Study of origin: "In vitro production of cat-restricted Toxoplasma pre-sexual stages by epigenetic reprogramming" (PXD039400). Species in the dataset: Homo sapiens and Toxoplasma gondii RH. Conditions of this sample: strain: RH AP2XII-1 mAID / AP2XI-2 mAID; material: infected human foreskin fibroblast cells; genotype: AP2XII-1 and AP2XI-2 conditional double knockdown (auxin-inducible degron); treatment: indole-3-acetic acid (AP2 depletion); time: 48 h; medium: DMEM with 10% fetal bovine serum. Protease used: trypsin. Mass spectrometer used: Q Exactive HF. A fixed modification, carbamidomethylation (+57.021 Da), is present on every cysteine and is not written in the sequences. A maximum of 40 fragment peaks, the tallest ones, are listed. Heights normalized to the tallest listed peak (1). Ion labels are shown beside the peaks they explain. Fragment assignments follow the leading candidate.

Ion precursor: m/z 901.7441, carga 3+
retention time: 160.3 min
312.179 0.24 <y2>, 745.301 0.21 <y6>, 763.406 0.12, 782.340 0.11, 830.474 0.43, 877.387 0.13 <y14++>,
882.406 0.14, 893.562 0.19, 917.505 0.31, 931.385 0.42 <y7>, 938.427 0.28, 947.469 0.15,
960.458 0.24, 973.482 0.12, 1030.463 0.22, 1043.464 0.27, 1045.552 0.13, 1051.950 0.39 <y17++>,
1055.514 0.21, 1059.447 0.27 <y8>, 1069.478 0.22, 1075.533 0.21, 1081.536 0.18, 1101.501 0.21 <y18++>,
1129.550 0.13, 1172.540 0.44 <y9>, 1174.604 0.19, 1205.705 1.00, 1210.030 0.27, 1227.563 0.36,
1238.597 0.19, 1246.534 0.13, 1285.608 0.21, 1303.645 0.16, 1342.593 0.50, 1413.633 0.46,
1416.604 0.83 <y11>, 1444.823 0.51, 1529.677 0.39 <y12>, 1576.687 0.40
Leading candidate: VSVSEVSFDSHIEDIQWCGTDHR, good
Formula: C115H171N33O41S
Calculated monoisotopic mass: 2702.2031 Da
Error: +2.7 ppm
Intensity explained: 30%
Backbone bonds with an ion: 10 of 22
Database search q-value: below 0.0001